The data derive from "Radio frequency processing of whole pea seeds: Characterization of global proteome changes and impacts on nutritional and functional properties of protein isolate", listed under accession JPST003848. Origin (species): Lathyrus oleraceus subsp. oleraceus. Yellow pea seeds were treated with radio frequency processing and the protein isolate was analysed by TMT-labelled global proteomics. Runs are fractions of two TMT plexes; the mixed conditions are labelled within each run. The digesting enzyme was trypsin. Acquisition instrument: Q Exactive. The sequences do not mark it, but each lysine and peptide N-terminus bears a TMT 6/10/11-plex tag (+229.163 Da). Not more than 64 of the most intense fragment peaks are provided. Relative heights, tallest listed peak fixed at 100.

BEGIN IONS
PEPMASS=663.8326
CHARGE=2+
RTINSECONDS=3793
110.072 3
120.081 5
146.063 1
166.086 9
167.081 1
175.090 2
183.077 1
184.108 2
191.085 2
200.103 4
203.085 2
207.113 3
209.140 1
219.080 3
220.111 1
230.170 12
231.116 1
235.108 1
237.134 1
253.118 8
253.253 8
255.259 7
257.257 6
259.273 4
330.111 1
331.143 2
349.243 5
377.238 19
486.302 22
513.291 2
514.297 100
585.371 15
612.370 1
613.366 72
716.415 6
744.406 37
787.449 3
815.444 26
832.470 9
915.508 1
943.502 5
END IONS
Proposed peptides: {"FHVMAQMSF": "secure"}
Modifications: only the fixed ones
Chemical formula: C58[13C]4H92N13[15N]O14S2
Protein: Cupin type-1 domain-containing protein (KIW84_024656, A0A9D5BCZ9)
Location: 341-349
Organism: Pisum sativum
Specificity: one end was not made by the enzyme
Order not fixed by the main ion series: none
Assigned peaks: 166.086 (y1), 253.118 (y2), 377.238 (b1), 514.297 (b2), 613.366 (b3), 744.406 (b4), 815.444 (b5), 943.502 (b6), 235.108 (y2-H2O), 349.243 (a1), 486.302 (a2), 585.371 (a3), 716.415 (a4), 787.449 (a5), 915.508 (a6), 175.090 (int. MA-CO), 191.085 (int. MS-CO), 200.103 (int. AQ), 203.085 (int. MA), 209.140 (int. HV-CO), 219.080 (int. MS), 231.116 (int. VM), 237.134 (int. HV), 331.143 (int. MAQ), 110.072 (imm. H), 120.081 (imm. F), 230.170 (cleaved tag)